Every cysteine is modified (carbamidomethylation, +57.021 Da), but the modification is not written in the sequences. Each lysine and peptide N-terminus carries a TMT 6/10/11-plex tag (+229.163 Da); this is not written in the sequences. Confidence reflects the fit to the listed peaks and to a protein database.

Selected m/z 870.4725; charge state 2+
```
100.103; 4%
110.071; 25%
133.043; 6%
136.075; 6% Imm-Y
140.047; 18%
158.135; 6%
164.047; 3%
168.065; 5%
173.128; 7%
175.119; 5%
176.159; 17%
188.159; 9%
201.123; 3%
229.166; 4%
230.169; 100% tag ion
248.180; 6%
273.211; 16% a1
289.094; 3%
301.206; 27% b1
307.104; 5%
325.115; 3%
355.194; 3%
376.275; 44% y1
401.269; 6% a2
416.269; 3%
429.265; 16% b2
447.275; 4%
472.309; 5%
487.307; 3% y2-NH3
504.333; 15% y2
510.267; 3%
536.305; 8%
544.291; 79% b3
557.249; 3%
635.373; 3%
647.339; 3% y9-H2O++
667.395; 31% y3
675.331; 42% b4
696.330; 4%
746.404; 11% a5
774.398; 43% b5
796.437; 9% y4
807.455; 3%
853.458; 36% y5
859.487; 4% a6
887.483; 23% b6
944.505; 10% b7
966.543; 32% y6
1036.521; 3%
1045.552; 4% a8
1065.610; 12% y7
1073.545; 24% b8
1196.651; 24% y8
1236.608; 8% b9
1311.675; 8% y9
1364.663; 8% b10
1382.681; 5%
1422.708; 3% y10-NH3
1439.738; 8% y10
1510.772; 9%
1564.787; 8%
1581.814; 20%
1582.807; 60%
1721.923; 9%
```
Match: AQDMVLGEYQK [0.99]
Mods: only the fixed ones
Molecular formula: C71[13C]8H128N16[15N]2O23S
Share of listed intensity explained: 70%
Cleavages seen: 10 of 10
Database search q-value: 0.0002
Protein: MICOS complex subunit MIC60 (NEMVEDRAFT_v1g50774, A7SYX7)
Observed mass: 1738.930 Da

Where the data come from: organism=Nematostella vectensis. Recorded for this sample: material: decellularized mesoglea (extracellular matrix). The sample was digested using trypsin. Data acquired on Q Exactive.